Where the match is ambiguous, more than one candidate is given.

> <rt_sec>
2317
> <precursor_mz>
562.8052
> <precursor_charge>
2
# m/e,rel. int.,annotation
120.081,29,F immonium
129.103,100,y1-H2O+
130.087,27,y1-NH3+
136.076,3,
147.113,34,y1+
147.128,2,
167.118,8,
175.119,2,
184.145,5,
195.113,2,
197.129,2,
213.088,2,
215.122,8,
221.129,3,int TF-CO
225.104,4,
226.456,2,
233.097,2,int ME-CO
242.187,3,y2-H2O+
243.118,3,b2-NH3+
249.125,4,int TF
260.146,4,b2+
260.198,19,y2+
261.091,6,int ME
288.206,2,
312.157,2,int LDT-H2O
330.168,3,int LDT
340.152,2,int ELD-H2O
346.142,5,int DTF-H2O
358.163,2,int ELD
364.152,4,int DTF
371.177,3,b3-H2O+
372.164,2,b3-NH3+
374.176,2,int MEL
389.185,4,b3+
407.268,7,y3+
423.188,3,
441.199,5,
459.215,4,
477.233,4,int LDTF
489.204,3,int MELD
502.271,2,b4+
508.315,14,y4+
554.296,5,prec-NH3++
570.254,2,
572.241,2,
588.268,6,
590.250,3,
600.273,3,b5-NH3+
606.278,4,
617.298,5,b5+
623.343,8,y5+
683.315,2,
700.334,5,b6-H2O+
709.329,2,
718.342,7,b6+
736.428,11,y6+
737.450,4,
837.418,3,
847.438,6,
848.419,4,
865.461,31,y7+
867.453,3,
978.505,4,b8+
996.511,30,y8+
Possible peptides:
1. KMELDTFLK (confidence 0.99)
Elemental formula: C51H85N11O15S
Calculated monoisotopic mass: 1123.5947 Da
Error: +1.0 ppm
Backbone bonds with an ion: 8 of 8
Order not shown by the fragments: none

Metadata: Peptides were generated by digestion with trypsin. The spectra were recorded with HCD fragmentation.